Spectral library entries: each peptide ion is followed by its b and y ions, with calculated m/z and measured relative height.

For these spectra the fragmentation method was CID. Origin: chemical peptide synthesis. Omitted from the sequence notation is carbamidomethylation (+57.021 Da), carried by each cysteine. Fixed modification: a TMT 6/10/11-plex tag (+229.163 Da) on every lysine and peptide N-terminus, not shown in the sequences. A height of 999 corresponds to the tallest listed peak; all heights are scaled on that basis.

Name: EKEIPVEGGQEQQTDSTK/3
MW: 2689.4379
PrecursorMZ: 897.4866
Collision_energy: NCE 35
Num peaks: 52
358.739 20 b2 2+
359.213 50 b1
376.276 200 y1
423.260 360 b3 2+
454.748 10 y6 2+
477.323 170 y2
479.802 360 b4 2+
518.777 10 y7 2+
528.329 140 b5 2+
564.355 829 y3
577.863 270 b6 2+
642.384 579 b7 2+
647.328 10 y9 2+
670.895 180 b8 2+
675.839 10 y10 2+
679.382 470 y4
699.406 200 b9 2+
704.349 20 y11 2+
716.471 50 b2
763.435 699 b10 2+
768.871 40 y12 2+
780.430 789 y5
818.405 60 y13 2+
827.956 999 b11 2+
845.513 340 b3
866.931 480 y14 2+
908.489 260 y6
923.473 20 y15 2+
956.015 849 b13 2+
958.597 919 b4
1006.539 250 b14 2+
1036.547 280 y7
1055.650 170 b5
1064.052 490 b15 2+
1107.568 160 b16 2+
1154.719 240 b6
1158.092 90 b17 2+
1165.590 250 y8
1166.623 140 y17 2+
1283.761 250 b7
1293.648 20 y9
1340.783 90 b8
1350.670 40 y10
1397.804 100 b9
1407.691 220 y11
1525.863 90 b10
1536.734 60 y12
1635.802 20 y13
1654.905 90 b11
1732.855 120 y14
1782.964 20 b12
1845.939 20 y15

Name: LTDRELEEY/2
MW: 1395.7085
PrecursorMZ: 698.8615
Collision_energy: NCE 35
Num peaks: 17
343.254 110 b1
358.219 70 b4 2+
422.740 140 b5 2+
444.302 40 b2
479.282 90 b6 2+
543.803 699 b7 2+
553.250 50 y4
559.329 749 b3
608.325 999 b8 2+
715.430 20 b4
838.394 719 y6
844.473 20 b5
953.421 60 y7
957.557 40 b6
1054.469 220 y8
1086.599 70 b7
1215.642 40 b8

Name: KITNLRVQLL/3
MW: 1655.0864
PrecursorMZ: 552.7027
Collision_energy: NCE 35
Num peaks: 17
245.186 20 y2
294.218 80 b1 2+
350.760 80 b2 2+
401.284 50 b3 2+
458.305 110 b4 2+
514.847 999 b5 2+
587.428 20 b1
592.898 50 b6 2+
628.414 40 y5
642.432 90 b7 2+
700.512 10 b2
706.461 150 b8 2+
741.498 90 y6
763.003 70 b9 2+
855.541 50 y7
956.589 60 y8
1069.673 40 y9

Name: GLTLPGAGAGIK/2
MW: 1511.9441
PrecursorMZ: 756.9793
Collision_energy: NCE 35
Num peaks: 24
287.192 40 b1
376.276 110 y1
400.276 90 b2
450.279 20 y8 2+
489.360 20 y2
501.323 330 b3
546.381 90 y3
613.887 20 y11 2+
614.407 470 b4
617.418 30 y4
674.440 130 y5
711.460 10 b5
745.477 30 y6
768.482 20 b6
802.498 50 y7
839.519 60 b7
896.540 30 b8
899.551 999 y8
967.577 40 b9
1012.635 100 y9
1024.599 40 b10
1113.683 90 y10
1137.683 60 b11
1226.767 10 y11

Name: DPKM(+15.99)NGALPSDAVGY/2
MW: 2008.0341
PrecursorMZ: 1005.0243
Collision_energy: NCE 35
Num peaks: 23
345.197 260 b1
442.250 40 b2
594.826 90 b7 2+
611.267 20 y6
651.368 270 b8 2+
708.320 300 y7
743.410 60 b10 2+
799.508 40 b3
800.924 999 b11 2+
821.404 70 y8
832.929 20 y14 2+
836.442 380 b12 2+
885.977 649 b13 2+
892.441 10 y9
914.487 240 b14 2+
946.543 20 b4
949.463 40 y10
1060.586 30 b5
1117.608 20 b6
1188.645 90 b7
1301.729 400 b8
1600.840 90 b11
1664.852 200 y14

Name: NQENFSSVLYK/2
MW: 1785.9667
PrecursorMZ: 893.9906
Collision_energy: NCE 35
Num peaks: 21
344.213 260 b1
376.276 709 y1
472.272 290 b2
539.339 949 y2
601.314 549 b3
652.423 999 y3
715.357 579 b4
722.388 40 y10 2+
751.492 310 y4
838.524 430 y5
862.426 500 b5
925.556 709 y6
949.458 350 b6
1036.490 370 b7
1072.624 400 y7
1135.558 599 b8
1186.667 619 y8
1248.642 769 b9
1315.710 270 y9
1411.706 430 b10
1443.768 210 y10